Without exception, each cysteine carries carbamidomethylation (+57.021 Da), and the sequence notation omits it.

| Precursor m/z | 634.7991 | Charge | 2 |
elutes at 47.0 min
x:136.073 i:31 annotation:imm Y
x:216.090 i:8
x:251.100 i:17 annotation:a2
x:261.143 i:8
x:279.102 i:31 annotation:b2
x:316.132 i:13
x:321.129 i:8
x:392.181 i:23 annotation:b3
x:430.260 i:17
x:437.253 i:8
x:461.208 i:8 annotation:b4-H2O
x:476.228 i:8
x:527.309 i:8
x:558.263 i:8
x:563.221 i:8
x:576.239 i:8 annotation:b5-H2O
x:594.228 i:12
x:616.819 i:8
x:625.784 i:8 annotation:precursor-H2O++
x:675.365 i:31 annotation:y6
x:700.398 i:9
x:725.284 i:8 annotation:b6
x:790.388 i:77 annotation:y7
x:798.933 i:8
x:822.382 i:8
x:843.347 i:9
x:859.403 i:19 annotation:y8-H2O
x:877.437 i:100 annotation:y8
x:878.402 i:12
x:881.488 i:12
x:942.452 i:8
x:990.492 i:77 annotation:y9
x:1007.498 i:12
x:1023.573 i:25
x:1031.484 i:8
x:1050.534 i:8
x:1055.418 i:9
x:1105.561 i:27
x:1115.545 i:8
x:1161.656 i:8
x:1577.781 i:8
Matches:
* YDLSDMNAIAR | confident, 99%
Chemical formula: C53H85N15O19S; Monoisotopic mass: 1267.5867 Da; Cleavages seen: 5 of 10; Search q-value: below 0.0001; Source protein: Beta-1,3-galactosyl-O-glycosyl-glycoprotein beta-1,6-N-acetylglucosaminyltransferase (Gcnt1, Q09324); Measured neutral mass: 1267.584 Da; Order not shown by the fragments: Y1-D2, N7-R11

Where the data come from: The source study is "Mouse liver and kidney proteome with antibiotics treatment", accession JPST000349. Organism(s): Mus musculus. enzyme=trypsin. For these measurements the instrument was TripleTOF 5600.